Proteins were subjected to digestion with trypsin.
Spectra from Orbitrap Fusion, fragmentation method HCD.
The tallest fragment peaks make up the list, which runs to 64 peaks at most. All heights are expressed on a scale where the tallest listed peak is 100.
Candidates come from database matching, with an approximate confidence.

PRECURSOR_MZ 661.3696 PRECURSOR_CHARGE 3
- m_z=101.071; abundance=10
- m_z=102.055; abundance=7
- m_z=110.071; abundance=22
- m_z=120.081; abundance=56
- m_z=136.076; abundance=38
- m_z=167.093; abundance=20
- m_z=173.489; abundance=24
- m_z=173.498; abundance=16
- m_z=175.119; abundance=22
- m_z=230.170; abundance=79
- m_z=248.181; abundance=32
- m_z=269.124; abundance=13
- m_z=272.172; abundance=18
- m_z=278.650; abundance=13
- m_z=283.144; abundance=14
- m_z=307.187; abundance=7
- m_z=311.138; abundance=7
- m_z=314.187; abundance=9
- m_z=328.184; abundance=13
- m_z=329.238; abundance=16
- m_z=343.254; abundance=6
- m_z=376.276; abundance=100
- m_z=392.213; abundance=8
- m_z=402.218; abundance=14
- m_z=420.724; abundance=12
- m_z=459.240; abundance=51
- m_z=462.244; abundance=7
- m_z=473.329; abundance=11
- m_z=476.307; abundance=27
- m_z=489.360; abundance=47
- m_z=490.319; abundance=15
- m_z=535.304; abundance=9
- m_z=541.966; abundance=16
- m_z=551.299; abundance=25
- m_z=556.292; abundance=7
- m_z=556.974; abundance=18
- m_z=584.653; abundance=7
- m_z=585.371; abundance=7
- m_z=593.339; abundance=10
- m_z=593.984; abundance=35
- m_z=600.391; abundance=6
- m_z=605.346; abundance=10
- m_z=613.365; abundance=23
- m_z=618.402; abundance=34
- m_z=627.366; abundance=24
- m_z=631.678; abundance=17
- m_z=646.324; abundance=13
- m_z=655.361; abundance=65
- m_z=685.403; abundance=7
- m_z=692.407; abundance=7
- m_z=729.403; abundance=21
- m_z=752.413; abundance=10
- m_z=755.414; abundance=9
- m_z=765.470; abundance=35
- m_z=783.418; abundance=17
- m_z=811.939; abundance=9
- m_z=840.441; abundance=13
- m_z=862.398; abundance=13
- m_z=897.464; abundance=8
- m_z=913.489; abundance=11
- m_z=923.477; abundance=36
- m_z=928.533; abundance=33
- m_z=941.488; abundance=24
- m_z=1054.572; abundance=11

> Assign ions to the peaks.
101.07	Imm-Q
102.06	Imm-E
120.08	Imm-F
136.08	Imm-Y
230.17	tag ion
283.14	int YF-CO
311.14	int YF
376.28	y1
402.22	b2
459.24	b3
489.36	y2
556.29	b4
600.39	y3-H2O
618.40	y3
627.37	a5
655.36	b5
765.47	y4
783.42	b6
840.44	b7
913.49	a8
923.48	b8-H2O
928.53	y5
941.49	b8
1054.57	b9

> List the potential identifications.
(+229.16)-GDGPVQGTIYFELK(+229.16) (prob. 99%)

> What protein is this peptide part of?
Superoxide dismutase [Cu-Zn] (SOD1, P04178), residues 11 to 24.

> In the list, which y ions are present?
y1, y2, y3, y4 and y5.